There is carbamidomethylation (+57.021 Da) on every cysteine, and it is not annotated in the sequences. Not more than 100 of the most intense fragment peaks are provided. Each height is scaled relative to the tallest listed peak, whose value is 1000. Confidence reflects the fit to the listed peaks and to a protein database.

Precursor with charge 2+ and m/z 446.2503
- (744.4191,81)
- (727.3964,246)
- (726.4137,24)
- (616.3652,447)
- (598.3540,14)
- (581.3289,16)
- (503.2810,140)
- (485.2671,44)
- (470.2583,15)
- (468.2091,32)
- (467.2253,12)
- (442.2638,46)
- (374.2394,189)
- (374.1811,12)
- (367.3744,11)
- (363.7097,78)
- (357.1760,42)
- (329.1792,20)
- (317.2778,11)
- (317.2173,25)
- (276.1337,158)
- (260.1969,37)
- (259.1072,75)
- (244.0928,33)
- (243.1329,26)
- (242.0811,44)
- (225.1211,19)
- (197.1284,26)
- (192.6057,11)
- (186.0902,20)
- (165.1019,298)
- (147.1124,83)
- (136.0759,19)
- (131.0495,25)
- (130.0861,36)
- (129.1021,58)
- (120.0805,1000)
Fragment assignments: 147.1124 is y1 +K; 260.1969 is y2 +L; 317.2173 is y3 +G; 374.2394 is y4 +G; 503.2810 is y5 +E; 616.3652 is y6 +L; 744.4191 is y7 +Q; 276.1337 is b2 +FQ; 129.1021 is y1-H2O; 130.0861 is y1-NH3; 485.2671 is y5-H2O; 598.3540 is y6-H2O; 726.4137 is y7-H2O; 727.3964 is y7-NH3; 363.7097 is y7-H2O++; 259.1072 is b2-NH3; 225.1211 is int. LE-H2O; 243.1329 is int. LE; 244.0928 is int. EGG; 357.1760 is int. LEGG; 120.0805 is Imm-F
Best candidate: FQLEGGLK, confident
PTMs: none
Calculated monoisotopic mass: 890.4862 Da
Matched intensity: 82%
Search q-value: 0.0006
From protein: Alpha-2-macroglobulin (A2M, P01023)
Residues: 181-188
Residues the ladder does not order: none

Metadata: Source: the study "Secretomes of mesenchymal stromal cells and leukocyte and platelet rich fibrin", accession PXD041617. Sample: Homo sapiens. Experimental condition: material: L-PRF conditioned medium; extract: conditioned medium, 3 kDa ultrafiltration. The protein sample was treated with trypsin for digestion. Instrument = LTQ Orbitrap Elite; fragmentation = HCD.